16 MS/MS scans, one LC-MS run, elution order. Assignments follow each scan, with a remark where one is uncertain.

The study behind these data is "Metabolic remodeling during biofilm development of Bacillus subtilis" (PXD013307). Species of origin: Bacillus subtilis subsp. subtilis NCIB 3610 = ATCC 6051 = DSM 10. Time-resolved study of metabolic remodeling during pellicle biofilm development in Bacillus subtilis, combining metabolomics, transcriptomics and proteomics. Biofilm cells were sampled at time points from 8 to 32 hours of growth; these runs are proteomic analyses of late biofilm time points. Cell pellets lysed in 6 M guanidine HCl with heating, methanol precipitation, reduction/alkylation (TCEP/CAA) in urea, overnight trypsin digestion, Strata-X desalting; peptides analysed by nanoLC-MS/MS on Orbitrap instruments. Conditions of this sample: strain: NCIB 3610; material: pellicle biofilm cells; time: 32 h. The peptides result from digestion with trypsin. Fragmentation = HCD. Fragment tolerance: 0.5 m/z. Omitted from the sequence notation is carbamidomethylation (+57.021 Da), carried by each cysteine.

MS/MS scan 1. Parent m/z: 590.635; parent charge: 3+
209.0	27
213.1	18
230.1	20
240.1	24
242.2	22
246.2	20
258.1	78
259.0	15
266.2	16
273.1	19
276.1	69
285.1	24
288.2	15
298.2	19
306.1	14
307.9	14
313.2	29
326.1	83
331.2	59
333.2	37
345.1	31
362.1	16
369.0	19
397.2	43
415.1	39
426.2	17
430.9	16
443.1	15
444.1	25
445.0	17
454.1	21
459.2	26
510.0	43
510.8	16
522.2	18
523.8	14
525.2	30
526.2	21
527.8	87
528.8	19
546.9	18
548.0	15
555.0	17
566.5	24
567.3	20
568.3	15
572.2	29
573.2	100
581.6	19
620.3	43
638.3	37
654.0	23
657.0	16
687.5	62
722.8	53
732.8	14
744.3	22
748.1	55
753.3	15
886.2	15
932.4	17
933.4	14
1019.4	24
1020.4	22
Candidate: MGHAGAIISGGK[Butyryl]GTADEK
Assignment confidence: low
Peak annotations: 258.1 = y2-18 | 276.1 = y2 | 326.1 = b3 | 397.2 = b4 | 454.1 = b5 | 510.0 = y10^2+ | 525.2 = b6 | 620.3 = y6 | 638.3 = b7 | 687.5 = y14^2+ | 722.8 = y15^2+ | 748.1 = b16^2+ | 932.4 = y9 | 1019.4 = y10

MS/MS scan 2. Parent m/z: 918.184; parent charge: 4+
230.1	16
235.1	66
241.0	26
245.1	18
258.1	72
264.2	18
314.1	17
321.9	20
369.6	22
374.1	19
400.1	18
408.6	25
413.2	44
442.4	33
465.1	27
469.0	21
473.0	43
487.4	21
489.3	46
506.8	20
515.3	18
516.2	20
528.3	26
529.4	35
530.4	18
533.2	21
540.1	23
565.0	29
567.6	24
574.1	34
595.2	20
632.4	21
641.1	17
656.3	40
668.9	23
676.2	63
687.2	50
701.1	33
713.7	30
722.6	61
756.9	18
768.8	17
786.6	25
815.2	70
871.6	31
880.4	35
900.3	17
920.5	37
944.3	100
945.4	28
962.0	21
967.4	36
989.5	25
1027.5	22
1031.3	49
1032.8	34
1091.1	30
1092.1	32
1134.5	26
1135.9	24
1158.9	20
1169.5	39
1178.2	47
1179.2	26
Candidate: M[Oxidation]PEEAIQEIAVSSSEEQEQHHHQNEVQQRPK via the M+1 peak
Assignment confidence: high
Theoretical neutral mass: 3667.6921 Da; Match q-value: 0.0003; Residues whose order the peaks leave open: M1-P2, E4-A5, Q7-E8, A10-S12, Q17-H21, H22-V26, R29-K31
Peak annotations: 245.1 = b2 | 374.1 = b3 | 400.1 = y3 | 528.3 = y4 | 574.1 = b5 | 632.4 = y10^2+ | 656.3 = y5 | 687.2 = b6 | 756.9 = y18^3+ | 871.6 = y22^3+ | 944.3 = b8 | 945.4 = b8 13C | 962.0 = y15^2+ | 1091.1 = y17^2+ | 1134.5 = y18^2+ | 1178.2 = y19^2+

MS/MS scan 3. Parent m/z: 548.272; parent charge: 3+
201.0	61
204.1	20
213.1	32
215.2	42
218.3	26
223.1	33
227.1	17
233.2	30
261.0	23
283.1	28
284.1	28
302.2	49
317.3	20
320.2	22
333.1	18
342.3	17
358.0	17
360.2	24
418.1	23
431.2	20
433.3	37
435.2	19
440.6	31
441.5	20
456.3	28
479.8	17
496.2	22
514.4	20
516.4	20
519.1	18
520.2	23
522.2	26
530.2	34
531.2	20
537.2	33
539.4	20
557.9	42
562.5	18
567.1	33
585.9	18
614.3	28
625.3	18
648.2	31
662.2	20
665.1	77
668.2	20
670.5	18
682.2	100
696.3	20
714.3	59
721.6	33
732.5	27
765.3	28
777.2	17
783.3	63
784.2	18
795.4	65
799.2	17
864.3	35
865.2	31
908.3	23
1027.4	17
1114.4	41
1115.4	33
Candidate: SLLTLSYSDEDKDR via the M+1 peak
Assignment confidence: high
Theoretical neutral mass: 1640.7893 Da; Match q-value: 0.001; Residues whose order the peaks leave open: E10-D11, K12-R14
Peak annotations: 201.0 = b2 | 418.1 = y3 | 433.3 = b8^2+ | 514.4 = y8^2+ | 519.1 = y13^3+ | 557.9 = y9^2+ | 614.3 = y10^2+ | 662.2 = y5 | 665.1 = y11^2+ | 721.6 = y12^2+ | 777.2 = y6 | 864.3 = y7 | 1027.4 = y8 | 1114.4 = y9 | 1115.4 = y9 13C

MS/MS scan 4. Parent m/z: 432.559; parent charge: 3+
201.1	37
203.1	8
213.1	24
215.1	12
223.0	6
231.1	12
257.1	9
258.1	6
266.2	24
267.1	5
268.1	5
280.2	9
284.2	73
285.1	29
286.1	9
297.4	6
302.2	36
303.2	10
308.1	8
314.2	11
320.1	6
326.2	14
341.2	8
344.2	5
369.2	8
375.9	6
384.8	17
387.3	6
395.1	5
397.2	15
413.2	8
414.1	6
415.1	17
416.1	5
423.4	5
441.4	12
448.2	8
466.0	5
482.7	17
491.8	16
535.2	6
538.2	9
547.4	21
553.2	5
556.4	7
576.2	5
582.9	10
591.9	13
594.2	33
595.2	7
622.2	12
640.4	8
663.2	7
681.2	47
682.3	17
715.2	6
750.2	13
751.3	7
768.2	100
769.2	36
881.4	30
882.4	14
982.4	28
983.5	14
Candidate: LAETLSSYFHK
Assignment confidence: high
Theoretical neutral mass: 1294.6558 Da; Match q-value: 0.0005; Residues whose order the peaks leave open: Y8-F9, H10-K11
Peak annotations: 284.2 = y2 | 308.1 = b6^2+ | 314.2 = b3 | 341.2 = y5^2+ | 384.8 = y6^2+ | 397.2 = b4-18 | 413.2 = y3-18 | 415.1 = b4 | 416.1 = b4 13C | 441.4 = y7^2+ | 482.7 = y8-18^2+ | 491.8 = y8^2+ | 547.4 = y9-18^2+ | 556.4 = y9^2+ | 576.2 = y4-18 | 591.9 = y10^2+ | 594.2 = y4 | 595.2 = y4 13C | 663.2 = y5-18 | 681.2 = y5 | 682.3 = y5 13C | 768.2 = y6 | 769.2 = y6 13C | 881.4 = y7 | 882.4 = y7 13C | 982.4 = y8 | 983.5 = y8 13C

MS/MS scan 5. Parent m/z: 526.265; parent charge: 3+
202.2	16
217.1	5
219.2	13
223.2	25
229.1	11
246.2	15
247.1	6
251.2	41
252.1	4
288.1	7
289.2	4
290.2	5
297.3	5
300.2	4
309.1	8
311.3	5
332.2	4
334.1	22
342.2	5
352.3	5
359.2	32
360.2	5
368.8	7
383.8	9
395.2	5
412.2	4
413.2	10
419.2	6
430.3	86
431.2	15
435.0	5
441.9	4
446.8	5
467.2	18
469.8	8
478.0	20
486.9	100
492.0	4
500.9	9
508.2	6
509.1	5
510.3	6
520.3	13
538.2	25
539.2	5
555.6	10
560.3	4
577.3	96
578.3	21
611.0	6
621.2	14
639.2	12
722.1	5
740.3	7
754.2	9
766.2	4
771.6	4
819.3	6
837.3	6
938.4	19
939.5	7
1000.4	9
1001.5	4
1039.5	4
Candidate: unassigned

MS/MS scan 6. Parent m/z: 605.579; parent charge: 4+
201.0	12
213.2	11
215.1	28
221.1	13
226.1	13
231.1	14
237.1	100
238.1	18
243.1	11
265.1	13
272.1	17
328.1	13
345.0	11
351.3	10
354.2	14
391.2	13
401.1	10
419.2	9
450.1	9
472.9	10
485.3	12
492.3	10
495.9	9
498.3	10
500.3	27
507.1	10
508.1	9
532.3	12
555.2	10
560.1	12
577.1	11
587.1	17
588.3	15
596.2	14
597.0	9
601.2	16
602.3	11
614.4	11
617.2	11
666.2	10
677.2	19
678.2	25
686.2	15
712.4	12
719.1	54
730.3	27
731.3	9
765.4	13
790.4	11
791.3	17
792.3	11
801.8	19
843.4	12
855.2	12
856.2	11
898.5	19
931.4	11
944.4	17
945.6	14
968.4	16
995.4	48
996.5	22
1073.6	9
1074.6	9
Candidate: TYGNRPTVTELLETIETPQKK via the M+1 peak
Assignment confidence: high
Theoretical neutral mass: 2417.2802 Da; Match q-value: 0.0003; Residues whose order the peaks leave open: T1-Y2, G3-P6, P18-K21
Peak annotations: 237.1 = a2 | 265.1 = b2 | 345.0 = b6^2+ | 472.9 = y8^2+ | 495.9 = b9^2+ | 500.3 = y4 | 560.1 = b10^2+ | 601.2 = y5 | 719.1 = y19^3+ | 730.3 = y6 | 731.3 = y6 13C | 765.4 = y13^2+ | 790.4 = b7 | 843.4 = y7 | 944.4 = y8 | 1073.6 = y9

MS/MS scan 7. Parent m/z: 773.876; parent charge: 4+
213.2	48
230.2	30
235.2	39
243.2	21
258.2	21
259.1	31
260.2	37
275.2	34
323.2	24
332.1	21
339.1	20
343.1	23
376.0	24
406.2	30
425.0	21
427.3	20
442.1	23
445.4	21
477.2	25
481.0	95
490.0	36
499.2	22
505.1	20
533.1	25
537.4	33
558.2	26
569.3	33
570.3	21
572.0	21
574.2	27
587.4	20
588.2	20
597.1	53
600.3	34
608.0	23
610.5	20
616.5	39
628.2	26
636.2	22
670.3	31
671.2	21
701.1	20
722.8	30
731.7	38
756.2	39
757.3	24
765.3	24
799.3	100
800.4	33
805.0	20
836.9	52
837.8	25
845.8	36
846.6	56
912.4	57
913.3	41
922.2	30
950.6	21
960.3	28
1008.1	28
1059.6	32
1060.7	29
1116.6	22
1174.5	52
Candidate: EM[Oxidation]KPLPHEITGPDNDLNDFIETYMKK via the M+1 peak
Assignment confidence: fairly high
Theoretical neutral mass: 3090.4678 Da; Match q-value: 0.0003; Residues whose order the peaks leave open: E1-E8, I9-G11, P12-D13, N14-D15, L16-N17
Peak annotations: 258.2 = y2-17 | 275.2 = y2 | 406.2 = y3 | 490.0 = b8^2+ | 569.3 = y4 | 670.3 = y5 | 731.7 = b13^2+ | 765.3 = b20^3+ | 799.3 = y6 | 800.4 = y6 13C | 845.8 = b15^2+ | 912.4 = y7 | 913.3 = y7 13C | 922.2 = y15^2+ | 950.6 = y16^2+ or b17-18^2+ | 960.3 = b8-18 | 1008.1 = b18-18^2+ | 1059.6 = y8 | 1174.5 = y9

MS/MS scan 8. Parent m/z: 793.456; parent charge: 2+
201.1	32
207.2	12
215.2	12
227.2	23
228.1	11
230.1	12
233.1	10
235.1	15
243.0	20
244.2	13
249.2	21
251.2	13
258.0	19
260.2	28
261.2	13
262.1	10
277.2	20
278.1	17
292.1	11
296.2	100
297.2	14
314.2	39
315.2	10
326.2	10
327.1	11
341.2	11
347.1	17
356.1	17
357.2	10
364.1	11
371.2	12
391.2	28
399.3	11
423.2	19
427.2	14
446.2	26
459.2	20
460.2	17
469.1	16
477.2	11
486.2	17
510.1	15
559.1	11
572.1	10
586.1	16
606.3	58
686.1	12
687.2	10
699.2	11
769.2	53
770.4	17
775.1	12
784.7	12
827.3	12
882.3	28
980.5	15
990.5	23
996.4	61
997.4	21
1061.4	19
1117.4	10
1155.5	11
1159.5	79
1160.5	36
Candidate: EILIHFGIDTVSLK via the M+1 peak
Assignment confidence: low
Peak annotations: 243.0 = b2 | 260.2 = y2 | 347.1 = y3 | 356.1 = b3 | 446.2 = y4 | 469.1 = b4 | 606.3 = b5

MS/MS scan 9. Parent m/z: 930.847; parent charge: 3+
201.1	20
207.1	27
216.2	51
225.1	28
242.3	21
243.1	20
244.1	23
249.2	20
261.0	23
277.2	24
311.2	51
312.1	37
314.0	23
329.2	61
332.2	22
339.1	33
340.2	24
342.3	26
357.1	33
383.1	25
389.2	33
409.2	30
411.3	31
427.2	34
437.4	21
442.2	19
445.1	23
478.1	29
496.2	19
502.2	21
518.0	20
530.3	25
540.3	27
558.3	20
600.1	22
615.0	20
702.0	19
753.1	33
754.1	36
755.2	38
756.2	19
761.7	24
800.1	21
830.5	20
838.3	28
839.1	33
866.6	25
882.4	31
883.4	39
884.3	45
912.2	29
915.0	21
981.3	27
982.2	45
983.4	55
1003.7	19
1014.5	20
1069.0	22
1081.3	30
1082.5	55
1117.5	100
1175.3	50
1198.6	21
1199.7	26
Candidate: LSQLDPTIVFPGHGEPITSVQALIEK via the M+1 peak
Assignment confidence: fairly high
Not ruled out: LSQLDPTIVFPGHGEPITSVQ[Deamidated]ALIEK - very low
Theoretical neutral mass: 2788.5011 Da; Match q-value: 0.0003; Residues whose order the peaks leave open: L1-S2, I8-V9, P11-G12, H13-E15, P16-A22, I24-K26
Peak annotations (best match): 201.1 = b2 | 311.2 = b3-18 | 329.2 = b3 | 389.2 = y3 | 442.2 = b4 | 502.2 = y4 | 540.3 = b5-17 | 600.1 = y11^2+ | 755.2 = b7 | 756.2 = b7 13C | 761.7 = y14^2+ | 838.3 = y16^2+ | 912.2 = y17^2+ | 1069.0 = y20^2+ | 1117.5 = y21^2+ | 1198.6 = y11

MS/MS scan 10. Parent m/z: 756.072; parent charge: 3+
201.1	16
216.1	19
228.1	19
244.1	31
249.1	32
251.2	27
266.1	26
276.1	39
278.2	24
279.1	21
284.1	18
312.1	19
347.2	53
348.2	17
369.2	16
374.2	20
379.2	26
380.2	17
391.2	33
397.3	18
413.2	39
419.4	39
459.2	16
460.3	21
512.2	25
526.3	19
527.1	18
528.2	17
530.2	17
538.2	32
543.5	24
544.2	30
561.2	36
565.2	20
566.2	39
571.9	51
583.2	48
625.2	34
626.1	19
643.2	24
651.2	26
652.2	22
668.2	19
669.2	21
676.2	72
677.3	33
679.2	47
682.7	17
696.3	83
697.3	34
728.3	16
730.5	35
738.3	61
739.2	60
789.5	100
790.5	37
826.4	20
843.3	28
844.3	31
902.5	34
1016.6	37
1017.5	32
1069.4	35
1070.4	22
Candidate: QHLGFIFQDYNLLDTLTVK via the M+1 peak
Assignment confidence: high
Theoretical neutral mass: 2264.1841 Da; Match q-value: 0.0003; Residues whose order the peaks leave open: G4-F5, Q8-Y10, T17-K19
Peak annotations: 228.1 = y2-18 | 249.1 = b2-17 | 266.1 = b2 | 347.2 = y3 | 379.2 = b3 | 460.3 = y4 | 544.2 = y5-17 or b9^2+ | 561.2 = y5 | 565.2 = b5-18 | 566.2 = b5-17 | 583.2 = b5 | 625.2 = b10^2+ | 676.2 = y6 | 677.3 = y6 13C | 682.7 = b11^2+ | 696.3 = b6 | 697.3 = b6 13C | 789.5 = y7 | 790.5 = y7 13C | 826.4 = b7-17 | 843.3 = b7 | 902.5 = y8 | 1016.6 = y9 | 1069.4 = y18^2+

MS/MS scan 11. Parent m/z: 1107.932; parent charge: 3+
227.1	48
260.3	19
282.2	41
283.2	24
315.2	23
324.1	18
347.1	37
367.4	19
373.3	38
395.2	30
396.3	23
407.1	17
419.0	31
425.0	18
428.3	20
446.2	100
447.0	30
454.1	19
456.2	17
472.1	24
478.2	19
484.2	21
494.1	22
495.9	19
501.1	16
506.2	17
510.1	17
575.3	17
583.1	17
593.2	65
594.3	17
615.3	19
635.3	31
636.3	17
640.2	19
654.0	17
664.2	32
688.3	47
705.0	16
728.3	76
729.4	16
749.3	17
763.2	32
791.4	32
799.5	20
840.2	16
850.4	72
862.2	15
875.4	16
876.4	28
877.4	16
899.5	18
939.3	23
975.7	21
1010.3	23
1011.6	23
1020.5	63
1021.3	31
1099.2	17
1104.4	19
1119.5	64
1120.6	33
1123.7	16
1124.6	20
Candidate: KQQVMLPNAIQSDAGPEPIAIVGISGIFPMAK via the M+1 peak
Assignment confidence: fairly high
Theoretical neutral mass: 3319.7672 Da; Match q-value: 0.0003; Residues whose order the peaks leave open: K1-V4, P7-A9, I10-G15, E17-I21, G23-I24, G26-I27, P29-K32
Peak annotations: 446.2 = y4 | 447.0 = y4 13C | 456.2 = a4 | 484.2 = b4 | 593.2 = y5 | 594.3 = y5 13C | 615.3 = b5 | 688.3 = y6-18 | 728.3 = b6 | 729.4 = b6 13C | 763.2 = y7 | 791.4 = b15^2+ | 840.2 = b16^2+ | 850.4 = y8 | 1010.3 = b9 | 1020.5 = y10 | 1021.3 = y10 13C | 1119.5 = y11 | 1120.6 = y11 13C

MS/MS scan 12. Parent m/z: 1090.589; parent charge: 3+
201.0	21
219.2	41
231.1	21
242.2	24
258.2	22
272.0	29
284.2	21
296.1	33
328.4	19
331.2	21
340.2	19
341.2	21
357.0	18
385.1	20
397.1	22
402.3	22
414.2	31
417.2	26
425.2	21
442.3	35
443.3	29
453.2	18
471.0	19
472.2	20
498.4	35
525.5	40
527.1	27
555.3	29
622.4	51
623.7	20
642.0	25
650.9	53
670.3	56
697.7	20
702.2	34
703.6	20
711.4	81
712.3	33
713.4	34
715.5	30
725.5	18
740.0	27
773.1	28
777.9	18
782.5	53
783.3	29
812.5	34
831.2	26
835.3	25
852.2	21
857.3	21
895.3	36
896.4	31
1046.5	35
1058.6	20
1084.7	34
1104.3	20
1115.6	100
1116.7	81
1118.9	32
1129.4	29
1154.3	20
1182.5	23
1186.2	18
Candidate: KLTVLDAASYDFTAIDDSVKGYLAPLVLNR via the M+1 peak
Assignment confidence: high
Theoretical neutral mass: 3267.7391 Da; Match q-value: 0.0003; Residues whose order the peaks leave open: K1-L2, T3-V4, S9-Y10, F12-D16, S18-V19, P25-V27, L28-R30
Peak annotations: 242.2 = b2 | 272.0 = y2-17 | 402.3 = y3 | 425.2 = b4-17 | 442.3 = b4 | 555.3 = b5 | 622.4 = y11^2+ | 670.3 = b6 | 711.4 = y6 | 712.3 = y6 13C | 713.4 = b13^2+ or a7 | 715.5 = y13^2+ | 773.1 = y14^2+ | 782.5 = y7 | 783.3 = y7 13C | 812.5 = b8 | 895.3 = y8 | 1046.5 = y19^2+ | 1058.6 = y9 | 1104.3 = y20^2+ | 1115.6 = y10 | 1116.7 = y10 13C

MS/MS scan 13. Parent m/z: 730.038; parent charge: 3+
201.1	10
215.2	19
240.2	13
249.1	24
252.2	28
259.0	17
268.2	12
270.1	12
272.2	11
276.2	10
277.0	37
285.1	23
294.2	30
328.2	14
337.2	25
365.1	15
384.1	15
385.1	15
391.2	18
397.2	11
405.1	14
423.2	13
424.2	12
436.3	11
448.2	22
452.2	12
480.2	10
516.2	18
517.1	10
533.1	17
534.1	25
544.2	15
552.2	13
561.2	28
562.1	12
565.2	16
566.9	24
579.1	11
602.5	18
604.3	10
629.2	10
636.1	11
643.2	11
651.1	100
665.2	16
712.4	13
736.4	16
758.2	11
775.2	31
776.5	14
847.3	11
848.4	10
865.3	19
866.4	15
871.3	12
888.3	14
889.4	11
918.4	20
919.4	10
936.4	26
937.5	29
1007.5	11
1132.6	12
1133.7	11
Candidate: no confident match

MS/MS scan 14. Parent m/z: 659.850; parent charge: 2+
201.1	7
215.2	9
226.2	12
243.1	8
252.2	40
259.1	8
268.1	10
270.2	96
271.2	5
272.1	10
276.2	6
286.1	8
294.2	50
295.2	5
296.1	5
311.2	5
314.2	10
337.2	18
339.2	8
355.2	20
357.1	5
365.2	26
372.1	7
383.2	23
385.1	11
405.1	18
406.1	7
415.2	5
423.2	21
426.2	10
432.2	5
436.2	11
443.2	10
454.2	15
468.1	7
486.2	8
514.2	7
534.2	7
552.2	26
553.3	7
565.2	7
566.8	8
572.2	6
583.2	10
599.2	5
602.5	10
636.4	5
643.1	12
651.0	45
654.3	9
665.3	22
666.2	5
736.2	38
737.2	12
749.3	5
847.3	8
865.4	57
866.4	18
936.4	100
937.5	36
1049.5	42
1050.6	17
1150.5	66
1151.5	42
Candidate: PATLAEALEEFK
Assignment confidence: high
Theoretical neutral mass: 1317.6816 Da; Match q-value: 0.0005; Residues whose order the peaks leave open: P1-A2, F11-K12
Peak annotations: 270.2 = b3 | 276.2 = y2-18 | 294.2 = y2 | 355.2 = a4 | 365.2 = b4-18 | 383.2 = b4 | 405.1 = y3-18 | 423.2 = y3 | 426.2 = a5 | 436.2 = b5-18 | 454.2 = b5 | 534.2 = y4-18 | 552.2 = y4 | 553.3 = y4 13C | 565.2 = b6-18 | 566.8 = y10-18^2+ | 583.2 = b6 | 636.4 = b7-18 | 651.0 = precursor-18^2+ | 654.3 = b7 | 665.3 = y5 | 666.2 = y5 13C | 736.2 = y6 | 737.2 = y6 13C | 749.3 = b8-18 | 847.3 = y7-18 | 865.4 = y7 | 866.4 = y7 13C | 936.4 = y8 | 937.5 = y8 13C | 1049.5 = y9 | 1050.6 = y9 13C | 1150.5 = y10 | 1151.5 = y10 13C

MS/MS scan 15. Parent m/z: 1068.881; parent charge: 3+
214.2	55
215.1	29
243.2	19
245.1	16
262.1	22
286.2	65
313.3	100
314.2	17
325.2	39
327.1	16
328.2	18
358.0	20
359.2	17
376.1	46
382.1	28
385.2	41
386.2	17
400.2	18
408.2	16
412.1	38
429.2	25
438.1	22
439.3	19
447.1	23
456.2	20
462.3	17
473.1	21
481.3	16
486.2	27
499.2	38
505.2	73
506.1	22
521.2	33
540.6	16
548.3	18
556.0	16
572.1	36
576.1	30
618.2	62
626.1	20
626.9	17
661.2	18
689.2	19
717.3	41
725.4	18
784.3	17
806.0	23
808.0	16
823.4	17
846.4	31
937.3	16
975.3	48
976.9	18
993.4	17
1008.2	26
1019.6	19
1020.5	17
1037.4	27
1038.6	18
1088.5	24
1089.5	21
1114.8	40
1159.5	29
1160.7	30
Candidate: VNVVSPGGILTPAYDELFGDALEEVLENSR via the M+1 peak
Assignment confidence: high
Theoretical neutral mass: 3202.6034 Da; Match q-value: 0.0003; Residues whose order the peaks leave open: V1-V4, P6-I9, L10-T11, P12-D20, S29-R30
Peak annotations: 262.1 = y2 | 376.1 = y3 | 412.1 = b4 | 499.2 = b5 | 505.2 = y4 | 506.1 = y4 13C | 618.2 = y5 | 717.3 = y6 | 823.4 = b9 | 846.4 = y7 | 975.3 = y8 | 1037.4 = b11 | 1038.6 = b11 13C | 1088.5 = y9 | 1114.8 = b22^2+ | 1159.5 = y10

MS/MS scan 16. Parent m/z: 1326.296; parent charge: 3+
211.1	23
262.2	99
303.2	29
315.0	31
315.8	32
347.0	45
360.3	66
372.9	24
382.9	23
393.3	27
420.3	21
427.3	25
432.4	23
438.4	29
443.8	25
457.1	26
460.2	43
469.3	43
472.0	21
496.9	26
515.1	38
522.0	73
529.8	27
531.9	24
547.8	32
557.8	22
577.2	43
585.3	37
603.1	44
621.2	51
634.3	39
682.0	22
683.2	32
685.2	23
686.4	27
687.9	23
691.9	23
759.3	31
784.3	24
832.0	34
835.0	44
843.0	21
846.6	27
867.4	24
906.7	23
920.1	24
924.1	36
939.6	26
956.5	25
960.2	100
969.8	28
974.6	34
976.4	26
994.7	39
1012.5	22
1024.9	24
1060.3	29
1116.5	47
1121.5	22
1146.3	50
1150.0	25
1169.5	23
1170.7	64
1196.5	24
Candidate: TCMEVVDEADIQVAIHTDTINEAGFLENTLDAIGDR via the M+1 peak
Assignment confidence: fairly high
Theoretical neutral mass: 3974.8514 Da; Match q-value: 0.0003; Residues whose order the peaks leave open: T1-C2, M3-E4, V6-H16, T17-I20, N21-E27, N28-T29, L30-A32, G34-R36
Peak annotations: 262.2 = b2 | 347.0 = y3 | 460.2 = y4 | 522.0 = b4 | 621.2 = b5 | 759.3 = y7 | 906.7 = b16^2+ | 956.5 = y9-18 | 974.6 = y9 | 1121.5 = b20^2+ | 1169.5 = b21-18^2+